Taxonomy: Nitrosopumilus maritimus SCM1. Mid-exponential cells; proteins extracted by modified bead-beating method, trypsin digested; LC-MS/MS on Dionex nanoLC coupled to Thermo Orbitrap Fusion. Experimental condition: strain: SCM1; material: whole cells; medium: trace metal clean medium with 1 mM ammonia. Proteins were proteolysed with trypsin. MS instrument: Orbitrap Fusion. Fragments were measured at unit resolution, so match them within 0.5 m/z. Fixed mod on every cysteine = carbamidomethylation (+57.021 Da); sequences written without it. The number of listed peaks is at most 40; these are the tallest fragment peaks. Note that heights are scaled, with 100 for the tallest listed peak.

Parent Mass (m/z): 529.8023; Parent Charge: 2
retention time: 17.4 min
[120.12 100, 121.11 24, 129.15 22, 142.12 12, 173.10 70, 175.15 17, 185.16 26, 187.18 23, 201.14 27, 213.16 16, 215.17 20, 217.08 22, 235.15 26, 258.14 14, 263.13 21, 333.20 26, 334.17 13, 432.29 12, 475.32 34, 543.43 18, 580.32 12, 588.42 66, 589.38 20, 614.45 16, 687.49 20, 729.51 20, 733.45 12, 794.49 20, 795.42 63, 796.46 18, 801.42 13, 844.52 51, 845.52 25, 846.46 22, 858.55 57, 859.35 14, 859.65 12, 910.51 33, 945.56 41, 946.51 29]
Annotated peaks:
y1: 175.15
y4: 475.32
y5: 588.42
y6: 687.49
y7: 801.42
y8: 858.55
b2: 201.14
b3: 258.14
a2: 173.10
y5 isotope: 589.38
Top candidate: SLGNVLTAQR
Probability: 0.99
Other contenders: none close
Mods: none; Elemental formula: C44H79N15O15; Calculated monoisotopic mass: 1057.5880 Da; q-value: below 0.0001; From protein: Lysine--tRNA ligase (lysS, A9A261); Position in protein: 302-311; Order not shown by the fragments: S1-L2, T7-Q9